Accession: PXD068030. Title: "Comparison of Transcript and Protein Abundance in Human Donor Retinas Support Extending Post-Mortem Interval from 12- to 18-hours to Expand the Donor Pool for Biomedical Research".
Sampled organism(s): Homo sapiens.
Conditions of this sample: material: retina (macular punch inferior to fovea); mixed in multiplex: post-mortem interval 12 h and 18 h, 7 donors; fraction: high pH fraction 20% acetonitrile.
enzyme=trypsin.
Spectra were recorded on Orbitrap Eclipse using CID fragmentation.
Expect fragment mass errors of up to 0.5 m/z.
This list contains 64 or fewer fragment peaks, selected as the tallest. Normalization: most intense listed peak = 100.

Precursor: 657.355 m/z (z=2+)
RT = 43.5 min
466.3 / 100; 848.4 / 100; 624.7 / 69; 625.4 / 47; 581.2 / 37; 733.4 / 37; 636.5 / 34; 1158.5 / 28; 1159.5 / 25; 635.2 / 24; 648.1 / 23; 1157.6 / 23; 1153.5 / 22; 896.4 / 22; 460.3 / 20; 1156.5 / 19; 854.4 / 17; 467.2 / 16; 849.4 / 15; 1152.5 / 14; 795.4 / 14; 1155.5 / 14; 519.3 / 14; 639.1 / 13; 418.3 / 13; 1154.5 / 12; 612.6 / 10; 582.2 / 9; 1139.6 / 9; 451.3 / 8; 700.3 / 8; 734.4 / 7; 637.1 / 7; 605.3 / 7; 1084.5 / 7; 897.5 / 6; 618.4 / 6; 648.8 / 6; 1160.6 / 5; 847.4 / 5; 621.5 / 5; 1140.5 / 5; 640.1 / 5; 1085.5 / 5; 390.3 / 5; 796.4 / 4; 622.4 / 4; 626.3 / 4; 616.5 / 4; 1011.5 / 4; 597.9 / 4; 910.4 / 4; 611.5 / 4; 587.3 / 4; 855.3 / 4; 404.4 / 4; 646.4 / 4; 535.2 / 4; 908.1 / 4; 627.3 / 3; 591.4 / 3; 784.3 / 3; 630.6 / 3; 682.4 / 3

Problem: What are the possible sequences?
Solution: (tmtpro)-ITVDDYGAR (99%)

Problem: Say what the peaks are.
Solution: 466.3 [y4], 581.2 [y5], 795.4 [y7], 896.4 [y8], 418.3 [b1], 519.3 [b2], 618.4 [b3], 733.4 [b4], 848.4 [b5], 1011.5 [b6], 1139.6 [b8], 390.3 [a1], 467.2 [y4 iso1], 582.2 [y5 iso1], 734.4 [b4 iso1], 796.4 [y7 iso1], 849.4 [b5 iso1], 897.5 [y8 iso1], 1140.5 [b8 iso1]